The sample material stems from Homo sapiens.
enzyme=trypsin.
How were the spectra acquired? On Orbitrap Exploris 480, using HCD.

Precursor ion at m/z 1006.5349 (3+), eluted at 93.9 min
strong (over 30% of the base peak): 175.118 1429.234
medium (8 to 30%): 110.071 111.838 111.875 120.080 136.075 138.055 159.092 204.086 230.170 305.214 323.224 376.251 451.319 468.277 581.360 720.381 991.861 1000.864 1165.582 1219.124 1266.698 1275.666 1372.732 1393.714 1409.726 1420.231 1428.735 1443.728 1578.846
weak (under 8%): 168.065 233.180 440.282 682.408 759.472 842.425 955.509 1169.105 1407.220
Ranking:
  (+304.21)-YLTWASRQEPSQGTTTFAVTSILR: 90%
Mods: a TMTpro tag on the N-terminus
Molecular formula: C129[13C]7H214N34[15N]2O41
Theoretical neutral mass: 3016.5943 Da
Mass error: -3.8 ppm
Share of listed intensity explained: 39%
Bond coverage: 8 of 23
Order not shown by the fragments: W4-E9, P10-Q12, G13-F17, V19-L23
Peak labels: 175.12 (y_1+ +R); 759.47 (y_7+); 1266.70 (y_12+); 1578.85 (y_15+ +PSQ); 1219.12 (y_22++); 1275.67 (y_23++ +L); 468.28 (b_1+ +(+304.21)-Y); 581.36 (b_2+ +L); 682.41 (b_3+ +T); 720.38 (b_9++); 1165.58 (b_18++); 440.28 (a_1+); 1000.86 (precursor-NH3+++); 120.08 (Imm-F); 136.08 (Imm-Y); 159.09 (Imm-W); 305.21 (cleaved tag)